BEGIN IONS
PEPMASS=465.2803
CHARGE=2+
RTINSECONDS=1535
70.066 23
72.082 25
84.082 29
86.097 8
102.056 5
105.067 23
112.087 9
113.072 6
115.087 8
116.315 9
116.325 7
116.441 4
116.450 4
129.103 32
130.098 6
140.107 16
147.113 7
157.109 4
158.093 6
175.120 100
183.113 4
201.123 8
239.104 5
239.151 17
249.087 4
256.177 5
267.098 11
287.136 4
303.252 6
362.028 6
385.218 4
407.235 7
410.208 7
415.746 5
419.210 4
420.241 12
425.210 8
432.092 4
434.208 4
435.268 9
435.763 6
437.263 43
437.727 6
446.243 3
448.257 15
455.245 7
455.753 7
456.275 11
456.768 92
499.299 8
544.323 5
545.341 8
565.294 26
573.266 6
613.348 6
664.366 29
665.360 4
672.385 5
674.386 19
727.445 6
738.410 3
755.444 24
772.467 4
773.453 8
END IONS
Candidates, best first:
1. VREKIER (prob. 60%)
Neutral mass: 928.546 Da
What each peak is: y1 175.120, y4 545.341, y5 674.386, y6++ 415.746, b2 256.177, b3 385.218, b6 755.444, y1-H2O 157.109, y1-NH3 158.093, y2-NH3 287.136, y6-NH3++ 407.235, b2-NH3 239.151, b6-NH3 738.410, a6 727.445, p-H2O++ 456.275, p-NH3++ 456.768, imm. V 72.082, imm. K-NH3 84.082, imm. L/I 86.097, imm. E 102.056, imm. R-NH3 112.087

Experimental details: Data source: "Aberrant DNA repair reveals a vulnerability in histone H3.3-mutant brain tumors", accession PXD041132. organism=Homo sapiens. Recorded for this sample: strain: U2OS; material: cells (histone gel bands from total extract). The proteins were cleaved with trypsin. Which instrument and fragmentation? Q Exactive HF and HCD.